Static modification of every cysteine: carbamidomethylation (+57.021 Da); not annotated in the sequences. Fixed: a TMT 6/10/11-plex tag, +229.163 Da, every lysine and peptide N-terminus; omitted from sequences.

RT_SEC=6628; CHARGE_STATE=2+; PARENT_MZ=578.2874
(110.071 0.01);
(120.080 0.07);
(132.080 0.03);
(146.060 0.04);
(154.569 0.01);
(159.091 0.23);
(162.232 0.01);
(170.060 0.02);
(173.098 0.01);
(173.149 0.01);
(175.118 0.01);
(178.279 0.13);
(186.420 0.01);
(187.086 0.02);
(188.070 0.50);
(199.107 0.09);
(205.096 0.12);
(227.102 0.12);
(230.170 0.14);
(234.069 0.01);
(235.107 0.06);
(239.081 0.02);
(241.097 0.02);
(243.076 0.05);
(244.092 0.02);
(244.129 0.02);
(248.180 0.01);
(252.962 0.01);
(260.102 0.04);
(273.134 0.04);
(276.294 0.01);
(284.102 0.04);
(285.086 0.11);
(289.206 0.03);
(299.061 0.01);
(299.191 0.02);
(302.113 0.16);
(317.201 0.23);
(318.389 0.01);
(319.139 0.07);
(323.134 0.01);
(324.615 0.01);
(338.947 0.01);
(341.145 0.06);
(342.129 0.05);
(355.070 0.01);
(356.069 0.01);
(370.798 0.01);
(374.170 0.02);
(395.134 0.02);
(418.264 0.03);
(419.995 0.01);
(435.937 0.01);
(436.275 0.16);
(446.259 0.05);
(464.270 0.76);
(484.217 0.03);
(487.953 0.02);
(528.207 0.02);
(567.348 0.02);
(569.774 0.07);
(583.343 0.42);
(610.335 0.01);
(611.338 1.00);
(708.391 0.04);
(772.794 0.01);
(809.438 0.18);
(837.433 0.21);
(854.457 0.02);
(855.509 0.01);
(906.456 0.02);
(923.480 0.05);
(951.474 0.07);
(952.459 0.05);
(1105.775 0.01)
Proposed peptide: SFFPENW - near certain, 99%
PTMs: only the fixed ones
Chemical formula: C54[13C]4H75N10[15N]O14
Mass error: +0.3 ppm
Explained intensity: 73%
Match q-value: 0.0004
Observed mass: 1154.560 Da
Specificity: one end was not made by the enzyme
Fragment ions: imm. F at 120.08, imm. W at 159.09, y1-H2O+ at 187.09, PE-CO internal at 199.11, y1+ at 205.10, PE internal at 227.10, intact tag at 230.17, EN internal at 244.09, a1+ at 289.21, y2-NH3+ at 302.11, b1+ at 317.20, y2+ at 319.14, PEN-H2O internal at 323.13, PEN internal at 341.15, FPE internal at 374.17, a2+ at 436.28, b2-H2O+ at 446.26, b2+ at 464.27, y4-NH3+ at 528.21, parent-NH3++ at 569.77, a3+ at 583.34, b3+ at 611.34, b4+ at 708.39, a5+ at 809.44, b5+ at 837.43, a6+ at 923.48, b6+ at 951.47

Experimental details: The study covers Canis lupus familiaris and Angiostrongylus vasorum. Experimental condition: material: plasma (citrate); health: healthy; tmt channels: Angiostrongylus vasorum ESP-treated and PBS control, 5 dogs each; extract: post-polymer N-terminal peptides (TAILS). Enzyme: trypsin. MS2 spectra: HCD, acquired on Orbitrap Fusion Lumos.